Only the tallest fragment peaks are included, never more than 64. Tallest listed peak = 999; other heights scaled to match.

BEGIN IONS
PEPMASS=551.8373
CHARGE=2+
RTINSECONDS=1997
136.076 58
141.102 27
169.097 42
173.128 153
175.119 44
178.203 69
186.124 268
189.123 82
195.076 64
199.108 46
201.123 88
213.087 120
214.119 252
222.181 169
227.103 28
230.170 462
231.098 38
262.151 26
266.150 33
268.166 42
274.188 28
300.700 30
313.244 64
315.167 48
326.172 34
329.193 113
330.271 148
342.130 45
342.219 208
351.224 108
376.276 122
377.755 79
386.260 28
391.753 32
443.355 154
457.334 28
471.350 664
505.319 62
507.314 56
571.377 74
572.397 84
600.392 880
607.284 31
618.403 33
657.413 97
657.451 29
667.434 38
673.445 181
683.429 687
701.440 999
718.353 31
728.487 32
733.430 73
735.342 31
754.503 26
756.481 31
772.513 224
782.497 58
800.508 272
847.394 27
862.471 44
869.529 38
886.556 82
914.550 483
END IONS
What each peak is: 173.13 is TV-CO internal, 186.12 is VN-CO internal, 189.12 is y2, 201.12 is TV internal, 213.09 is ET-H2O internal, 214.12 is VN internal, 230.17 is whole tag, 231.10 is ET internal, 315.17 is TVN internal, 330.27 is a1, 342.22 is b4-H2O++, 351.22 is b4++, 391.75 is b5-H2O++, 443.36 is a2, 471.35 is b2, 507.31 is b7++, 572.40 is a3, 600.39 is b3, 673.45 is a4, 683.43 is b4-H2O, 701.44 is b4, 772.51 is a5, 782.50 is b5-H2O, 800.51 is b5, 886.56 is a6, 914.55 is b6
Rank 1: K(tmt)IETVNVA
ID confidence: likely, 70%
Neutral mass: 1101.660 Da

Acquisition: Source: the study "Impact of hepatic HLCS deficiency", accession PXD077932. The sample material stems from Mus musculus. Experimental condition: run type: fraction series; material: liver; genotype: Hlcs floxed; time: 24 h fasted; tmt mix: eGFP-injected control and iCre-injected Hlcs liver knockout; fraction: 18. Peptides were generated by digestion with trypsin. Acquisition details: instrument Orbitrap Fusion Lumos, fragmentation HCD.